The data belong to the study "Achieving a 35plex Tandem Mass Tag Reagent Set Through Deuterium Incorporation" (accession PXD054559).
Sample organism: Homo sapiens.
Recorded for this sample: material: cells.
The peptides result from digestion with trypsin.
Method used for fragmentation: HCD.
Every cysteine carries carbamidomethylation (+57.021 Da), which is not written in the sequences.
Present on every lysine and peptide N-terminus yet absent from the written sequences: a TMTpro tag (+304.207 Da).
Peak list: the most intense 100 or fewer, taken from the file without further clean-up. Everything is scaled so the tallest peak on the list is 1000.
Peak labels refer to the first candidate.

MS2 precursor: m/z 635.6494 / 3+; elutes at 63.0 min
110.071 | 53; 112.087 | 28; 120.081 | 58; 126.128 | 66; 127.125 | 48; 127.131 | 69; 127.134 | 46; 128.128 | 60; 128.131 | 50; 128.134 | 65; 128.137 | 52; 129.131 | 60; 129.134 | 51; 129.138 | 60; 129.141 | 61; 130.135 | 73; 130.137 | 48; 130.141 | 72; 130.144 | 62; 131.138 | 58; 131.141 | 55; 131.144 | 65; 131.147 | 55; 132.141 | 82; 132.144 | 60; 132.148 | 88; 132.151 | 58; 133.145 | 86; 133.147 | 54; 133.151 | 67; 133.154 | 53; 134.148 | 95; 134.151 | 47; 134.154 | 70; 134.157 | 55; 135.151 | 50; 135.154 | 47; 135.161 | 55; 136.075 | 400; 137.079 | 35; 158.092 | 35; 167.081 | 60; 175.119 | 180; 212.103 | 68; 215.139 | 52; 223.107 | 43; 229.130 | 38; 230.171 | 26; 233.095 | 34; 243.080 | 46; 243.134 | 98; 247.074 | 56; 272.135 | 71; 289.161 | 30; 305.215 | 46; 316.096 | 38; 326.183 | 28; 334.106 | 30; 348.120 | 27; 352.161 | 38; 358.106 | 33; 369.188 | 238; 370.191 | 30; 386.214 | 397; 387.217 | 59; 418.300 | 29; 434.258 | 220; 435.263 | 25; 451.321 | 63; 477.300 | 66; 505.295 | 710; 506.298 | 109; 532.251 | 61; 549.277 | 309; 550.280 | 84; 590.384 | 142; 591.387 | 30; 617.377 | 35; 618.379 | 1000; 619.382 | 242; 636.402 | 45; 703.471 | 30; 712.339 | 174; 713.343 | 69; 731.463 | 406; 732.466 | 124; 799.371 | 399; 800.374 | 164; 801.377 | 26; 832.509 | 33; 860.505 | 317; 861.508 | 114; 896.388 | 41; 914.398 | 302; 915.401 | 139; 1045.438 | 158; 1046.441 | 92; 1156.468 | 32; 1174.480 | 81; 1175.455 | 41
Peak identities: imm(R-NH3) at 112.087; tag reporter at 126.128; tag reporter at 127.125; tag reporter at 127.131; tag reporter at 127.134; tag reporter at 128.128; tag reporter at 128.131; tag reporter at 128.134; tag reporter at 128.137; tag reporter at 129.131; tag reporter at 129.134; tag reporter at 129.138; tag reporter at 129.141; tag reporter at 130.135; tag reporter at 130.137; tag reporter at 130.141; tag reporter at 130.144; tag reporter at 131.138; tag reporter at 131.141; tag reporter at 131.144; tag reporter at 131.147; tag reporter at 132.141; tag reporter at 132.144; tag reporter at 132.148; tag reporter at 132.151; tag reporter at 133.145; tag reporter at 133.147; tag reporter at 133.151; tag reporter at 133.154; tag reporter at 134.148; tag reporter at 134.151; tag reporter at 134.154; tag reporter at 134.157; tag reporter at 135.151; tag reporter at 135.154; tag reporter at 135.161; imm(Y) at 136.075; imm(Y) 13C at 137.079; y1-NH3 at 158.092; y1 at 175.119; int PN at 212.103; int LE-CO at 215.139; int LE at 243.134; int MD at 247.074; y2-NH3 at 272.135; y2 at 289.161; cleaved tag at 305.215; int MDS-H2O at 316.096; int MDS at 334.106; y3-NH3 at 369.188; y3-NH3 13C at 370.191; y3 at 386.214; y3 13C at 387.217; b1 at 434.258; b1 13C at 435.263; a2 at 477.300; b2 at 505.295; b2 13C at 506.298; y4-NH3 at 532.251; y4 at 549.277; y4 13C at 550.280; a3 at 590.384; a3 13C at 591.387; b3 at 618.379; b3 13C at 619.382; a4 at 703.471; y5 at 712.339; y5 13C at 713.343; b4 at 731.463; b4 13C at 732.466; y6 at 799.371; y6 13C at 800.374; y6 13C2 at 801.377; a5 at 832.509; b5 at 860.505; b5 13C at 861.508; y7-H2O at 896.388; y7 at 914.398; y7 13C at 915.401; y8 at 1045.438; y8 13C at 1046.441; y9-H2O at 1156.468; y9 at 1174.480
Potential peptides: {"EAILEMDSYYPNR": "secure"}
Calculated monoisotopic mass: 1903.9311 Da | Error: -2.5 ppm | Bonds covered: 12 of 12 | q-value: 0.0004 | Protein: Pleckstrin homology domain-containing family G member 3 (PLEKHG3, A1L390) | Position in protein: 407-419 | Protein's organism: Homo sapiens | Residues whose order the peaks leave open: none